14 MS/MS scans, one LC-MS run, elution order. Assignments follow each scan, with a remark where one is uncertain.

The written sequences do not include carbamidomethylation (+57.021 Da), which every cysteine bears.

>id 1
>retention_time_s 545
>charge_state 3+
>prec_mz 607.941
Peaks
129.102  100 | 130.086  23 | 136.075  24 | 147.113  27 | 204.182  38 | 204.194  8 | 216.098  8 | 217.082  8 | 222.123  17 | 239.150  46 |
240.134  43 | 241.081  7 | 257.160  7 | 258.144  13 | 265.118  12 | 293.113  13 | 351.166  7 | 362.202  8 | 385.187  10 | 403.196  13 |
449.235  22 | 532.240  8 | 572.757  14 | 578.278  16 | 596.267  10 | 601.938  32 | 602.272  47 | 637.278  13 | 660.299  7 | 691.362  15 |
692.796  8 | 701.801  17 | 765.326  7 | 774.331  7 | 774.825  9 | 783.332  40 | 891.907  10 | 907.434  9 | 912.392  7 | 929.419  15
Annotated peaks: y(1)+ +K (147.113), y(3)+ +SQ (362.202), y(4)+ +S (449.235), y(5)+ +E (578.278), y(6)+ +L (691.362), y(8)+ +SE[Cation:Na] (929.419), y(10)++ +SQ (572.757), y(11)++ +E (637.278), y(12)++ +E (701.801), y(13)++ +Y (783.332), b(2)+ +QK (257.160), b(13)++ (774.331), y(1)-H2O+ (129.102), y(1)-NH3+ (130.086), y(2)-NH3+ (258.144), y(8)-NH3+ (912.392), y(12)-H2O++ (692.796), y(13)-NH3++ (774.825), b(2)-H2O+ (239.150), b(2)-NH3+ (240.134), b(3)-NH3+ (403.196), b(4)-NH3+ (532.240), b(5)-H2O+ (660.299), p-H2O+++ (601.938), p-NH3+++ (602.272), int(SQ) (216.098), int(ES) (217.082), int(E[Cation:Na]L) (265.118), int(YE) (293.113), immonium Y (136.075)
Candidates, best first:
- QKYEESQSELESSQK + a sodium ion in place of a proton (+21.982 Da) (site open) [0.90]

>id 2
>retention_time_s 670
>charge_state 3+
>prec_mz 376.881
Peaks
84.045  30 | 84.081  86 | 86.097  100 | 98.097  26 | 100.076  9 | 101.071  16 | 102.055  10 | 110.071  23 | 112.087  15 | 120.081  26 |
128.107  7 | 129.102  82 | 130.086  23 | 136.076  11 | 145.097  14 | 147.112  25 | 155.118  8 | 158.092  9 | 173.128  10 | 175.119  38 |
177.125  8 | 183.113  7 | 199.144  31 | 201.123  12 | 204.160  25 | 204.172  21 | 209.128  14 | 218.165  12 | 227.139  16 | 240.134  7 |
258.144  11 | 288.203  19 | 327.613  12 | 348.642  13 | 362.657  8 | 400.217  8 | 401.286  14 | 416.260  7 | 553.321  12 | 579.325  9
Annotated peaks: y(1)+ +K (147.112), b(2)+ +[Delta:H(2)C(2)]-VT (227.139), y(1)-H2O+ (129.102), y(1)-NH3+ (130.086), y(2)-NH3+ (258.144), b(2)-H2O+ (209.128), a(1)+ (98.097), a(2)+ (199.144), int(VGKD) (400.217), immonium Q-NH3 (84.045), immonium K-NH3 (84.081), immonium L/I (86.097), immonium Q (101.071)
Candidates, best first:
- [Delta:H(2)C(2)]-VTVGKDDIQK [0.30]

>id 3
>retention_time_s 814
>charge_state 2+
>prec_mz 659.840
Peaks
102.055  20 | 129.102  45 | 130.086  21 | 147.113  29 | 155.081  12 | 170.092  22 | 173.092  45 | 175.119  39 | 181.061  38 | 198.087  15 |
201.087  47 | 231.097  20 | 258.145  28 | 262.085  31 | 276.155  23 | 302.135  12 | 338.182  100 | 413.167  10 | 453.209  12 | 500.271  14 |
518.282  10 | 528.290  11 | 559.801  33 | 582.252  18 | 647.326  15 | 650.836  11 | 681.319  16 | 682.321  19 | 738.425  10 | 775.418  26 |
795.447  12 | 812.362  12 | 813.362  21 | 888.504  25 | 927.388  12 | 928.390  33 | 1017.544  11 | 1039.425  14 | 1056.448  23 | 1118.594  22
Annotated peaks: y(1)+ +K (147.113), y(2)+ +Q[Deamidated] (276.155), y(4)+ +LE (518.282), y(5)+ +E (647.326), y(6)+ +K (775.418), y(7)+ +L (888.504), y(8)+ +E (1017.544), y(9)+ +T (1118.594), y(9)++ (559.801), b(2)+ +AE (201.087), b(3)+ +T (302.135), y(1)-H2O+ (129.102), y(1)-NH3+ (130.086), y(2)-H2O+ (258.145), y(4)-H2O+ (500.271), b(4)-H2O+ (413.167), a(2)+ (173.092), p-H2O++ (650.836), immonium E (102.055)
Candidates, best first:
- AETELKELEQ[Deamidated]K [0.99]
Explained intensity: 48% | Backbone bonds with an ion: 8 of 10 | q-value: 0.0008 | Taxon: Mus musculus | Order not shown by the fragments: A1-E2, L8-E9

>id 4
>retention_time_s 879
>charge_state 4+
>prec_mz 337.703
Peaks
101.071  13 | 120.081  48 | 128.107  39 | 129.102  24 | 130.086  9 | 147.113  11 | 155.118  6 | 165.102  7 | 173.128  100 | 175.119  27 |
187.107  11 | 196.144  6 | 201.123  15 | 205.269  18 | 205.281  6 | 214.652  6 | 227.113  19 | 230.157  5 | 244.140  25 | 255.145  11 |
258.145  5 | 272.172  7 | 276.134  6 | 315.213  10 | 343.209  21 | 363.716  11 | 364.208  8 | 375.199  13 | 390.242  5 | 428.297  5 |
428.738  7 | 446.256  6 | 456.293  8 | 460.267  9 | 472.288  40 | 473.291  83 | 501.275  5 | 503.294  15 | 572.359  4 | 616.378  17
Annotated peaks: y(1)+ +R (175.119), y(3)+ +AE (375.199), y(4)+ +K (503.294), y(5)+ +L (616.378), y(7)++ +FQ (446.256), b(2)+ +SR (244.140), b(3)+ +V (343.209), b(4)+ +I (456.293), y(6)-H2O++ (363.716), y(6)-NH3++ (364.208), b(2)-NH3+ (227.113), a(3)+ (315.213), a(4)+ (428.297), immonium Q (101.071), immonium F (120.081)
Candidates, best first:
- SRVIFQLKAER isolated at M+1 [0.99]
Explained intensity: 36% | Backbone bonds with an ion: 7 of 10 | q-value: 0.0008 | Order not shown by the fragments: S1-R2, F5-Q6, A9-E10

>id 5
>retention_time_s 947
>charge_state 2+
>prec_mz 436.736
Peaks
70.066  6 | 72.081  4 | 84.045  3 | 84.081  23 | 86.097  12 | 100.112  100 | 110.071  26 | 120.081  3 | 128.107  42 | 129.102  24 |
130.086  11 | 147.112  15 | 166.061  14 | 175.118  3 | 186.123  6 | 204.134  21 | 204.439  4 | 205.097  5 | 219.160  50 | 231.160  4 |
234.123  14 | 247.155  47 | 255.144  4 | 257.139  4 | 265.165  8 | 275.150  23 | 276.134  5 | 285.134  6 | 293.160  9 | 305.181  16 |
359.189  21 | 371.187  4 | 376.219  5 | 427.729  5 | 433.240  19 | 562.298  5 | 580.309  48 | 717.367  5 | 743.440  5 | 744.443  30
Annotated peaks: y(1)+ +K (147.112), y(2)+ +G (204.134), y(3)+ +T (305.181), y(4)+ +A (376.219), y(5)+ +G (433.240), y(6)+ +F (580.309), y(7)+ +H (717.367), y(7)++ (359.189), b(2)+ +[Acetyl]-IH (293.160), y(1)-H2O+ (129.102), y(1)-NH3+ (130.086), y(2)-H2O+ (186.123), y(6)-H2O+ (562.298), b(2)-H2O+ (275.150), a(1)+ (128.107), a(2)+ (265.165), p-H2O++ (427.729), int(FG) (205.097), int(HF-CO) (257.139), int(FGA) (276.134), int(HF) (285.134), immonium K-NH3 (84.081), immonium L/I (86.097), immonium H (110.071), immonium F (120.081)
Candidates, best first:
- [Acetyl]-IHFGATGK [0.90]
Explained intensity: 56% | Backbone bonds with an ion: 7 of 7 | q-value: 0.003 | Order not shown by the fragments: none

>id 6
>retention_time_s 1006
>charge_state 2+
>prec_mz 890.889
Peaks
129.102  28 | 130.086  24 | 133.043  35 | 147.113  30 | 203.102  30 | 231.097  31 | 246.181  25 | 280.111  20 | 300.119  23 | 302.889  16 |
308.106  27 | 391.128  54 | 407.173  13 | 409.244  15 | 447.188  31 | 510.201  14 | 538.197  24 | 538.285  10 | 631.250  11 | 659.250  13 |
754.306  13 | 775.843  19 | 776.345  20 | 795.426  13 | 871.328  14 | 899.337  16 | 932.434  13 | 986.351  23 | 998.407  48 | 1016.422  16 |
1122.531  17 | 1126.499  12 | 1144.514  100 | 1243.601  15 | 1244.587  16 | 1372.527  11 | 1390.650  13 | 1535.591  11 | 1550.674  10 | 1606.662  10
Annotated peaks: y(1)+ +K (147.113), y(2)+ +V (246.181), y(3)+ +Y (409.244), y(4)+ +E (538.285), y(6)+ +KE (795.426), y(9)+ +PD[Cation:Na]D (1144.514), y(11)+ +FV (1390.650), y(12)+ +C (1550.674), y(12)++ (775.843), b(2)+ +TE (231.097), b(3)+ +C (391.128), b(4)+ +F (538.197), b(7)+ +VPD[Cation:Na] (871.328), b(8)+ +D (986.351), b(11)+ +KEE (1372.527), b(12)+ +Y (1535.591), y(1)-H2O+ (129.102), y(1)-NH3+ (130.086), y(9)-H2O+ (1126.499), a(2)+ (203.102), a(4)+ (510.201), int(CF-CO) (280.111), int(CF) (308.106), int(CFV) (407.173), immonium C(cam) (133.043), y(12)++ isotope (776.345)
Candidates, best first:
- TECFVPDDKEEYVK + a sodium ion in place of a proton (+21.982 Da) (site open) [0.90]
Taxon: Mus musculus

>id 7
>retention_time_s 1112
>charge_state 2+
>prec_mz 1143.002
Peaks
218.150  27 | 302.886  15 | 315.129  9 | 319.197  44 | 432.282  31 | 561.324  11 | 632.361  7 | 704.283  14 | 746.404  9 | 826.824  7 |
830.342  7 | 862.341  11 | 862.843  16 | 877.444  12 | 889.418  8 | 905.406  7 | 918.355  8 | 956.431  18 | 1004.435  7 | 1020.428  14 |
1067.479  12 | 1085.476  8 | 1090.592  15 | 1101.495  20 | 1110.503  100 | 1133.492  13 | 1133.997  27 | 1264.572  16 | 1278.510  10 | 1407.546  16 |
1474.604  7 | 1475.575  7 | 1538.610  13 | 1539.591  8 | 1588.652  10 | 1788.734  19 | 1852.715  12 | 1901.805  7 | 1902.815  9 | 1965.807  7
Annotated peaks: y(2)+ +AK (218.150), y(3)+ +T (319.197), y(4)+ +L (432.282), y(5)+ +E (561.324), y(6)+ +A (632.361), y(7)+ +N (746.404), y(8)+ +M (877.444), y(11)+ +EEE (1264.572), y(15)++ (889.418), b(7)+ (905.406), b(8)+ +D (1020.428), b(10)+ +EE (1278.510), b(11)+ +E (1407.546), b(11)++ (704.283), b(12)+ +M (1538.610), b(13)++ +N (826.824), b(14)++ +A (862.341), b(15)+ +E (1852.715), b(16)+ +L (1965.807), b(8)-CH4SO+ (956.431), b(9)-CH4SO+ (1085.476), b(12)-CH4SO+ (1474.604), b(13)-CH4SO+ (1588.652), b(15)-CH4SO+ (1788.734), b(15)-NH3++ (918.355), b(16)-CH4SO+ (1901.805), p-CH4SO++ (1110.503), p-H2O++ (1133.492), p-NH3++ (1133.997), int(NAE) (315.129), b(14)++ isotope (862.843), b(16)-CH4SO+ isotope (1902.815)
Candidates, best first:
- EM[Oxidation]TERLEDEEEMNAELTAK isolated at M+1 [0.99]
Explained intensity: 85% | Backbone bonds with an ion: 11 of 18 | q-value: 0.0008 | Order not shown by the fragments: E1-E4, R5-E7, A18-K19

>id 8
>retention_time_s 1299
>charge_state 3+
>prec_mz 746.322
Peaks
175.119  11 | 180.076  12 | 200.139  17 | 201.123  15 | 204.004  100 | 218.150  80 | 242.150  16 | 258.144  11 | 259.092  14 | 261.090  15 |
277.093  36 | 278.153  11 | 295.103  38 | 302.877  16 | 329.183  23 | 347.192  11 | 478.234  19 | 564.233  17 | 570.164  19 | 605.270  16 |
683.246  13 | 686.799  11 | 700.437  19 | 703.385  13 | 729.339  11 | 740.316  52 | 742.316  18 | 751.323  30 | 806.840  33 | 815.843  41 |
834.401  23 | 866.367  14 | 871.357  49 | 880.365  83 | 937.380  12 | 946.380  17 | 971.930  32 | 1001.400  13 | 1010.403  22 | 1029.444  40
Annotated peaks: y(2)+ +AK (218.150), y(3)+ +E (347.192), y(4)+ +M (478.234), y(13)++ (834.401), y(15)++ +CD (971.930), y(16)++ +D (1029.444), b(1)+ +[Acetyl]-H (180.076), b(2)+ +D (295.103), b(4)+ +CD (570.164), b(5)+ +L (683.246), b(9)++ (605.270), b(10)++ +Y (686.799), b(11)++ +E (751.323), b(12)++ +E (815.843), b(13)++ +E (880.365), b(15)++ +ME (1010.403), y(2)-H2O+ (200.139), y(2)-NH3+ (201.123), y(3)-H2O+ (329.183), b(2)-H2O+ (277.093), b(11)-H2O++ (742.316), b(12)-H2O++ (806.840), b(13)-H2O++ (871.357), b(14)-NH3++ (937.380), b(15)-H2O++ (1001.400), p-H2O+++ (740.316), int(EE) (259.092), int(EM) (261.090)
Candidates, best first:
- [Acetyl]-HDCDLLREQYEEEMEAK [0.80]

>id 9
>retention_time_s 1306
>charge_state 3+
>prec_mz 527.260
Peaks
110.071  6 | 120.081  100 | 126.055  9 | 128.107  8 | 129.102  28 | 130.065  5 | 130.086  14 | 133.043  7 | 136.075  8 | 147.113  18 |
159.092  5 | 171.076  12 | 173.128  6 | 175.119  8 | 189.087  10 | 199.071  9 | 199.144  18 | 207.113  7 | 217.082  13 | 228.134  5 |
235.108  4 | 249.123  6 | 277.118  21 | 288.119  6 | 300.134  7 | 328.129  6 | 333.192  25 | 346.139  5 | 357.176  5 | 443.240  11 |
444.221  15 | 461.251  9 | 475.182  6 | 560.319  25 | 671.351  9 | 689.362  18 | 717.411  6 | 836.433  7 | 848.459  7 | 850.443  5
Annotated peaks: y(1)+ +K (147.113), y(6)+ (717.411), y(7)+ +M (848.459), y(1)-H2O+ (129.102), y(1)-NH3+ (130.086), a(2)+ (199.144)
Candidates, best first:
- [Acetyl]-AITDAAM[Oxidation]MAEELKK [0.35]

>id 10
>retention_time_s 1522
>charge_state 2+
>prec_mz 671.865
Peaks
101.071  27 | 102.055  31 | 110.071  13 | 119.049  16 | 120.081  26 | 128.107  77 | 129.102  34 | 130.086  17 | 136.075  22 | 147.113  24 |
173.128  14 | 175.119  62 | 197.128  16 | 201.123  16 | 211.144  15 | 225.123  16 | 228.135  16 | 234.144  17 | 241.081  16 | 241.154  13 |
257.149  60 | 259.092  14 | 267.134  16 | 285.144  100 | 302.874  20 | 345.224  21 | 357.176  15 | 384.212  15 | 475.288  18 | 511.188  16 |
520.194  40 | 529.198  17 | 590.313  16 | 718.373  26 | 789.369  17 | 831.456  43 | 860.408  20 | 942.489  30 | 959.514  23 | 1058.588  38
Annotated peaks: y(1)+ +K (147.113), y(2)+ +S (234.144), y(4)+ +LQ (475.288), y(5)+ +D (590.313), y(6)+ +Q (718.373), y(7)+ +L (831.456), y(8)+ +Q (959.514), y(9)+ +V (1058.588), b(2)+ +[Acetyl]-LE (285.144), b(3)+ +V (384.212), y(1)-H2O+ (129.102), y(1)-NH3+ (130.086), y(8)-NH3+ (942.489), b(2)-H2O+ (267.134), a(1)+ (128.107), a(2)+ (257.149), int(VQ) (228.135), int(EVQ) (357.176), immonium Q (101.071), immonium E (102.055)
Candidates, best first:
- [Acetyl]-LEVQLQDLQSK [0.70]

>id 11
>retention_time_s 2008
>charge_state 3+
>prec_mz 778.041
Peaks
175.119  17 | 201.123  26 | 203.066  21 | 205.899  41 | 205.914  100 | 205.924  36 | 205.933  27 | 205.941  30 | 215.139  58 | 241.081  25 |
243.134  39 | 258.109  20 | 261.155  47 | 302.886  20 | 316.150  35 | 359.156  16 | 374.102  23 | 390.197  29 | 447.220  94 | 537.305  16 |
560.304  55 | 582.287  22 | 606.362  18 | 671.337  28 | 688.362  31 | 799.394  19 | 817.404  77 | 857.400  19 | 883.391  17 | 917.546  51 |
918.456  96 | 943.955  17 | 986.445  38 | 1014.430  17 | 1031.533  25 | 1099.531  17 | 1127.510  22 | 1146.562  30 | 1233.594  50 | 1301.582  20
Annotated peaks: y(3)+ +GGK (261.155), y(4)+ +E (390.197), y(5)+ +G (447.220), y(6)+ +L (560.304), y(7)+ +Q (688.362), y(8)+ +E (817.404), y(9)+ +T (918.456), y(10)+ +L (1031.533), y(11)+ +D (1146.562), y(12)+ +S (1233.594), b(7)+ (857.400), b(8)+ +E (986.445), b(9)+ +I (1099.531), b(11)+ +SD (1301.582), y(7)-NH3+ (671.337), y(8)-H2O+ (799.394), b(5)-H2O+ (582.287), int(IS) (201.123), int(SD) (203.066), int(LT) (215.139), int(EI) (243.134), int(QE) (258.109), int(ISD) (316.150), int(TEQ) (359.156)
Candidates, best first:
- EN[Deamidated]KNLQEEISDLTEQLGEGGK [0.45]
- ENKN[Deamidated]LQEEISDLTEQLGEGGK [0.40]
- ENKNLQ[Deamidated]EEISDLTEQLGEGGK [0.10]
Localization is not certain.
Taxon: Mus musculus

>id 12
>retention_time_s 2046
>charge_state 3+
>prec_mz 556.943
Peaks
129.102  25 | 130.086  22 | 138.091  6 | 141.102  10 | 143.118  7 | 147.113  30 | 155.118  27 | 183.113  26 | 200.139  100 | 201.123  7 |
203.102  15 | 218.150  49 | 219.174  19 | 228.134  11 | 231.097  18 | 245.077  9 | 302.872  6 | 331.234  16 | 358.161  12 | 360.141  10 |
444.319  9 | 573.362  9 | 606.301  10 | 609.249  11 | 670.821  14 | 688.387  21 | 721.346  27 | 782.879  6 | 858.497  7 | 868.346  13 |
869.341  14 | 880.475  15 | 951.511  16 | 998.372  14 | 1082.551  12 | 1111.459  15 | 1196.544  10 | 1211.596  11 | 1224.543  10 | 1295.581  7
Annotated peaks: y(1)+ +K (147.113), y(2)+ +A (218.150), y(3)+ +I (331.234), y(4)+ +I (444.319), y(5)+ +E (573.362), y(6)+ +D (688.387), y(8)+ +GL (858.497), y(11)+ +E[Cation:Na]MA (1211.596), y(11)++ (606.301), y(12)++ +E (670.821), y(13)++ +T (721.346), b(2)+ +NL (228.134), b(5)+ +TEE[Cation:Na] (609.249), b(8)+ +MAG (868.346), y(1)-H2O+ (129.102), y(1)-NH3+ (130.086), y(2)-NH3+ (201.123), a(2)+ (200.139), int(TE-CO) (203.102), int(TE) (231.097), int(DE) (245.077), int(LDE) (358.161)
Candidates, best first:
- NLTEEMAGLDEIIAK with a sodium ion in place of a proton (+21.982 Da); the site is not settled [0.90]
Taxon: Mus musculus

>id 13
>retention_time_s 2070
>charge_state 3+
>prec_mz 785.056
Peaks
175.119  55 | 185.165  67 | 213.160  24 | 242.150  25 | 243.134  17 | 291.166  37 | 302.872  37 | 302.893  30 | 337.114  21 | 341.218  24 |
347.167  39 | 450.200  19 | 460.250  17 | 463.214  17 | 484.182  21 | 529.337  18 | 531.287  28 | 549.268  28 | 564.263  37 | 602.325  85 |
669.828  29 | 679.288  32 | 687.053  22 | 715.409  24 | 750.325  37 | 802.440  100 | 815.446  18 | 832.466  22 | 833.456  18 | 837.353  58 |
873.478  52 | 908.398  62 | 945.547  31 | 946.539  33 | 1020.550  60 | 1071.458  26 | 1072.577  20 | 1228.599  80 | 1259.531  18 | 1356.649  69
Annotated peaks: y(3)+ +SGK (291.166), y(5)+ +GD (463.214), y(6)+ +T (564.263), y(7)+ +D (679.288), y(8)+ +A (750.325), y(9)+ +S (837.353), y(10)+ +A (908.398), y(11)+ +Y (1071.458), y(13)+ +ST (1259.531), b(5)+ (529.337), b(8)+ +MAT (832.466), b(9)+ +L (945.547), b(8)-NH3+ (815.446)
Candidates, best first:
- SSLKLMATLFSTYASADTGDSGK isolated at M+2 [0.99]
Explained intensity: 28% | Backbone bonds with an ion: 12 of 22 | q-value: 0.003 | Taxon: Mus musculus | Order not shown by the fragments: S1-L5, M6-T8, S11-T12, G19-D20, S21-K23

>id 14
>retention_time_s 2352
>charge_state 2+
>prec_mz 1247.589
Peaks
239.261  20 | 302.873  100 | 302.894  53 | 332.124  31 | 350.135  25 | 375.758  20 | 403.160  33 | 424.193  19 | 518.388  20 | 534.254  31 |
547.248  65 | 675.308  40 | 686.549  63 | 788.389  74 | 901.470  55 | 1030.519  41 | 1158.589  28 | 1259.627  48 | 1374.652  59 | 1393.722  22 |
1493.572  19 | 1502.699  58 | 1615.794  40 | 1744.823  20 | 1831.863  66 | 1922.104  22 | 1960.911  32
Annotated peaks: y(4)+ (547.248), y(5)+ +Q (675.308), y(6)+ +L (788.389), y(7)+ +L (901.470), y(8)+ +E (1030.519), y(9)+ +Q (1158.589), y(10)+ +T (1259.627), y(11)+ +D (1374.652), y(12)+ +Q (1502.699), y(13)+ +L (1615.794), y(14)+ +Q[Deamidated] (1744.823), y(15)+ +S (1831.863), y(16)+ +E (1960.911), b(3)+ +DFS (350.135), b(5)+ +AL (534.254), b(3)-H2O+ (332.124), b(4)-H2O+ (403.160)
Candidates, best first:
- DFSALESQ[Deamidated]LQDTQELLQEENR [0.98]
Explained intensity: 68% | Backbone bonds with an ion: 14 of 20 | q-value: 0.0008 | Taxon: Mus musculus | Order not shown by the fragments: D1-S3, A4-L5, E18-R21

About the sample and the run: The sample analysed here came from Mus musculus. The sample: treatment: IgG control pull-down. Enzymatic digestion was performed using trypsin. Run on Q Exactive, fragmented with HCD.